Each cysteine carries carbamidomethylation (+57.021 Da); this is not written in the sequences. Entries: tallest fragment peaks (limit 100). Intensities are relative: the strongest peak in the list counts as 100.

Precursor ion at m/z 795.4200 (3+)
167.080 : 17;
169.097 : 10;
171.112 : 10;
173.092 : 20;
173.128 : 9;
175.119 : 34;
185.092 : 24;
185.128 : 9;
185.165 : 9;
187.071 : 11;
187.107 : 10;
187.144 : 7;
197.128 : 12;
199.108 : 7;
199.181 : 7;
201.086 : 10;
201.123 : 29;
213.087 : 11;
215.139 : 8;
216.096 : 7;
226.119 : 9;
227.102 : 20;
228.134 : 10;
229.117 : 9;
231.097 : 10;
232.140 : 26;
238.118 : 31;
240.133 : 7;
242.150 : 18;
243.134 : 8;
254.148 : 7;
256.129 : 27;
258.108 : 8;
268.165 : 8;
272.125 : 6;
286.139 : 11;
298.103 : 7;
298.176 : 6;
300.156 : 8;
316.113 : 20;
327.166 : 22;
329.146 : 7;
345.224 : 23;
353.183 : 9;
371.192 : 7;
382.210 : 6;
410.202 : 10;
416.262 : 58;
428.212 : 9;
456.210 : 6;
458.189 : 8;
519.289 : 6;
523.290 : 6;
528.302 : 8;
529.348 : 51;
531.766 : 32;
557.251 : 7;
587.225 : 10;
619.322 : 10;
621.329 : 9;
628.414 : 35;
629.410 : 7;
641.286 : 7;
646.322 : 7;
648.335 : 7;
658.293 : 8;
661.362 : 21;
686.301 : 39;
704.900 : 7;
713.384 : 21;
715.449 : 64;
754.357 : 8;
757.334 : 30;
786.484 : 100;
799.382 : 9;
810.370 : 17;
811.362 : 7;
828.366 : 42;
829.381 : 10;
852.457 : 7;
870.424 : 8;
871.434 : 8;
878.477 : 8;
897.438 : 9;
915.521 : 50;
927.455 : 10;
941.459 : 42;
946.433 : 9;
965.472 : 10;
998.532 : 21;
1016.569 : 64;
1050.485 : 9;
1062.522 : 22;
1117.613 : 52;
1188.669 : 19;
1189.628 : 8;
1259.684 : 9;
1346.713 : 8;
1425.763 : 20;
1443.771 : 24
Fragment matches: y1 +R 175.119; y2 +G 232.140; y3 +L 345.224; y4 +A 416.262; y5 +L 529.348; y6 +V 628.414; y7 +S 715.449; y8 +A 786.484; y9 +E 915.521; y10 +T 1016.569; y11 +T 1117.613; y12 +A 1188.669; y13 +A 1259.684; y14 +S 1346.713; y15 +P 1443.771; b3 +AAE 272.125; b4 +G 329.146; b5 +E 458.189; b6 +E 587.225; b7 +V 686.301; b8 +A 757.334; b9 +A 828.366; b10 +L 941.459; y15-H2O 1425.763; y15-H2O(2+) 713.384; b9-H2O 810.370; int PS-H2O 167.080; int SV-H2O 169.097; int VA 171.112; int AT 173.092; int PS 185.092; int AL 185.128; int EG 187.071; int SV 187.107; int AE 201.086; int EV-CO 201.123; int TE-H2O 213.087; int EV 229.117; int TE 231.097; int PSA-H2O 238.118; int VAA 242.150; int PSA 256.129; int AEG 258.108; int EGE-H2O 298.103; int LPS 298.176; int EVA 300.156; int EGE 316.113; int PSAA 327.166; int EVAA 371.192; int PSAAT 428.212
Putative IDs:
1. AAEGEEVAALPSAATTEASVLALGR (very likely)
Chemical formula: C101H170N28O38 | Theoretical neutral mass: 2383.2231 Da | Error: +6.3 ppm | Explained intensity: 71% | Cleavages seen: 22 of 24 | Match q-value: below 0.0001 | Source protein: Aspartate/glutamate/uridylate kinase domain-containing protein (PANT1444_LOCUS11974, A0A7S0EQS7) | Taxon: Phaeocystis antarctica | Precursor neutral mass: 2383.238 Da

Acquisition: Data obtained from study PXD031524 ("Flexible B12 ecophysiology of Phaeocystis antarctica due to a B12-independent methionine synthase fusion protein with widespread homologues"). Species sampled: Phaeocystis antarctica. Proteins were proteolysed with trypsin. These spectra were measured on Q Exactive.